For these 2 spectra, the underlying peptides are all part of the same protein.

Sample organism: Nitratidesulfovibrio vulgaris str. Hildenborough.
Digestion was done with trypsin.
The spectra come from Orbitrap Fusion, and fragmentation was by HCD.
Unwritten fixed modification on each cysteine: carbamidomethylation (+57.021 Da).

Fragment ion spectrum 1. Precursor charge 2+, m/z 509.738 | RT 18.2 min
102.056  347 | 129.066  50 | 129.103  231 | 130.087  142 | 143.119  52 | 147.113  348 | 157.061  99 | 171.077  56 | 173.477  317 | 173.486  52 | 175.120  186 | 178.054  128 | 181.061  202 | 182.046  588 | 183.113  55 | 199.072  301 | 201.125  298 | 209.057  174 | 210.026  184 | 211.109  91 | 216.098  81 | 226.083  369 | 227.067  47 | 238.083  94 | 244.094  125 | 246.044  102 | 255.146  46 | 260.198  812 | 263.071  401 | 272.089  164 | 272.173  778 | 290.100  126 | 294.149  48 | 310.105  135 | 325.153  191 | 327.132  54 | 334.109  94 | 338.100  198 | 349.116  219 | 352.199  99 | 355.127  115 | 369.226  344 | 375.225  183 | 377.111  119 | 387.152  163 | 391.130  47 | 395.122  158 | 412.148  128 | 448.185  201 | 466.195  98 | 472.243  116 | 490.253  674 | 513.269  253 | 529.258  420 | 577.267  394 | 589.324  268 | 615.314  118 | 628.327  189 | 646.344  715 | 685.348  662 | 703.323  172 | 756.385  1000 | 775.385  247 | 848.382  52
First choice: ENEGVDDIK
Assignment confidence: very strong
Peak assignments:
102.056 a1
129.103 y1-H2O
130.087 y1-NH3
147.113 y1
216.098 a2
226.083 b2-H2O
227.067 b2-NH3
244.094 b2
260.198 y2
355.127 b3-H2O
375.225 y3
387.152 internal GVDD
412.148 b4-H2O
472.243 y4-H2O
490.253 y4
589.324 y5
628.327 y6-H2O
646.344 y6
775.385 y7

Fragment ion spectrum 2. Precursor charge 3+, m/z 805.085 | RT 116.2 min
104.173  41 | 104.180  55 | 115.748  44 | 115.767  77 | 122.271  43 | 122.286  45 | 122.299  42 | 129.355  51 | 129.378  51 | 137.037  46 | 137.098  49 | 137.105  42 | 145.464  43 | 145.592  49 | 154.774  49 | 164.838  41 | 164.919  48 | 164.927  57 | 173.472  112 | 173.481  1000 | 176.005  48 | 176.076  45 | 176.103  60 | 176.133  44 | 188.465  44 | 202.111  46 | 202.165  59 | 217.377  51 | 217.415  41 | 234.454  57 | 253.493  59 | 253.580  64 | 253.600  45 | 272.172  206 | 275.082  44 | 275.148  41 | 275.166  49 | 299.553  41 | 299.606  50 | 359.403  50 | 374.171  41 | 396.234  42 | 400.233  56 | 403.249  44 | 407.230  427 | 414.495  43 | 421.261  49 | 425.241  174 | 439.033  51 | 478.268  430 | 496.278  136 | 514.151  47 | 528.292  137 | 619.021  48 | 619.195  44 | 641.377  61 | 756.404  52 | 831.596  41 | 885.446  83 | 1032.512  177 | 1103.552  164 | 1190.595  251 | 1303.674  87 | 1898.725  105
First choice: (pyro)-QIVTAVGSGATAALSAFEDLQQPR
Assignment confidence: very strong
Peak assignments:
272.172 y2
400.233 y3
407.230 b4-H2O
425.241 b4
478.268 b5-H2O
496.278 b5
528.292 y4
641.377 y5
756.404 y6
885.446 y7
1032.512 y8
1103.552 y9
1190.595 y10
1303.674 y11

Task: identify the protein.
AhpF family protein/thioredoxin reductase (DVU_0283, Q72FD1).

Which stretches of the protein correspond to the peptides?
ENEGVDDIK (428-436), QIVTAVGSGATAALSAFEDLQQPR (631-654).

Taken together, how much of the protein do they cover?
The sequence coverage is 33 of 661 residues, equal to 5%.